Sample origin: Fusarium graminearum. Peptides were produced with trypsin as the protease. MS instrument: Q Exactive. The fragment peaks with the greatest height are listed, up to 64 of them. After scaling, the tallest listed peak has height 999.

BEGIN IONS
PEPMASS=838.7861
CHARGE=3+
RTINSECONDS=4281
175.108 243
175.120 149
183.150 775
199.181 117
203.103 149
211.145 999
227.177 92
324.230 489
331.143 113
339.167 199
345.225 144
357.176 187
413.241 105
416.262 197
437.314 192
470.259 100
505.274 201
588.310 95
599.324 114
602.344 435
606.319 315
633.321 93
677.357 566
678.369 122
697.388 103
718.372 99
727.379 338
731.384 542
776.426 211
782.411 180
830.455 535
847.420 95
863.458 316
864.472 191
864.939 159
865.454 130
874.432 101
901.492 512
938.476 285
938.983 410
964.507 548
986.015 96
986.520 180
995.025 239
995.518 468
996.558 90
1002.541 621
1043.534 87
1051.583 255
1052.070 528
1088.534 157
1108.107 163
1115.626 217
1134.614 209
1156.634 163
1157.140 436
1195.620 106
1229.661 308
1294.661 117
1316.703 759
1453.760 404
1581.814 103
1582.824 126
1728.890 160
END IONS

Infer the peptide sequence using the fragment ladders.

Charge 3+ and m/z 838.7861 put the neutral mass of the precursor at 2513.336 Da.

Start at 19.018 (water plus a proton) and follow the y series from the C-terminus:
y1 175.120: +156.102 = R
y3 345.225: +170.105 = a gap consistent with A + V, or G + L/I
y4 416.262: +71.037 = A
y5 602.344: +186.082 = W
y6 731.384: +129.040 = E
y7 830.455: +99.071 = V
y8 901.492: +71.037 = A
y9 1002.541: +101.049 = T
y10 1115.626: +113.085 = L/I
y11 1229.661: +114.035 = N
y12 1316.703: +87.042 = S
y13 1453.760: +137.057 = H
y14 1581.814: +128.054 = Q
y15 1728.890: +147.076 = F
From the last y ion to the intact peptide (MH+): 785.45 = a stretch that the mass alone does not identify

With a proton (1.007) as the starting point, the b ladder from the N-terminus reads:
b2 203.103: +202.096 = a gap consistent with A + M, or T + T
b4 413.241: +210.138 = a gap consistent with L/I + P

From b 413.241, y 1728.890 and the neutral mass: 373.22 = a stretch that the mass alone does not identify

That gives (202.096 Da)(210.138 Da)(373.22 Da)FQHSNLTAVEWA(170.105 Da)R; these steps do not settle the rest. L stands for leucine or isoleucine, which have the same mass.

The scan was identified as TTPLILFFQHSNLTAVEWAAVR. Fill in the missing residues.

TT accounts for the 202.096 gap (calc. 202.095).
PL accounts for the 210.138 gap (calc. 210.137).
ILF accounts for the 373.22 gap (calc. 373.237).
AV accounts for the 170.105 gap (calc. 170.106).
Calculated mass 2513.343 Da; observed 2513.336 Da.

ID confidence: 99%
Matched peaks:
a2: 175.108
y1: 175.120
internal PL-CO: 183.150
internal LI-CO: 199.181
b2: 203.103
internal PL: 211.145
internal LI: 227.177
internal PLI: 324.230
y3: 345.225
b4: 413.241
y4: 416.262
internal PLIL: 437.314
y5: 602.344
y13-H2O++: 718.372
y13++: 727.379
y6: 731.384
y14-H2O++: 782.411
y7: 830.455
y15++: 864.939
y8: 901.492
y16++: 938.476
y16++ isotope: 938.983
y17-H2O++: 986.015
y17-NH3++: 986.520
y17++: 995.025
y9: 1002.541
y19++: 1108.107
y10: 1115.626
y20++: 1156.634
y20++ isotope: 1157.140
y11: 1229.661
y12: 1316.703
y13: 1453.760
y14: 1581.814
y14 isotope: 1582.824
y15: 1728.890